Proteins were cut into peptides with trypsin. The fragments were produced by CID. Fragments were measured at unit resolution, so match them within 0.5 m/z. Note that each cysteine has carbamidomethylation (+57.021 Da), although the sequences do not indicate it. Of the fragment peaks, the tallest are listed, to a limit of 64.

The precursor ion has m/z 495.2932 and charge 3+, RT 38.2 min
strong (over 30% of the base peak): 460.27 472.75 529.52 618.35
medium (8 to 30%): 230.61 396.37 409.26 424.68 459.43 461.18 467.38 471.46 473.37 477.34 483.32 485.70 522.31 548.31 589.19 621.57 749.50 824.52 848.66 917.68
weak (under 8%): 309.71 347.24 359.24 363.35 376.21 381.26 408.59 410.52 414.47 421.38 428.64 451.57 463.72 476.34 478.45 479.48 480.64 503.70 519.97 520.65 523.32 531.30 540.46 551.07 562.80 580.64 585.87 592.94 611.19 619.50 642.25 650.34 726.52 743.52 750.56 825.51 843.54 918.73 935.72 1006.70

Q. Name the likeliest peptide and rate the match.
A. ELALIKVVSAPSTR 99%

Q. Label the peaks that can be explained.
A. y3 (363.35); y4 (460.27); y4++ (230.61); y5 (531.30); y6 (618.35); y7++ (359.24); y9++ (472.75); y10++ (529.52); y11++ (585.87); y12++ (621.57); b5 (540.46); b9++ (477.34); b5-H2O (522.31); b7-H2O (749.50); b8-H2O++ (424.68); y4 isotope (461.18); b5-H2O isotope (523.32); y6 isotope (619.50); b7-H2O isotope (750.56)

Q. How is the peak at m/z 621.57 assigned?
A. Ion y12++ is the peak at m/z 621.57: the last 12 residues (ALIKVVSAPSTR), charge 2+.

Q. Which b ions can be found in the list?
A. b5 and b9.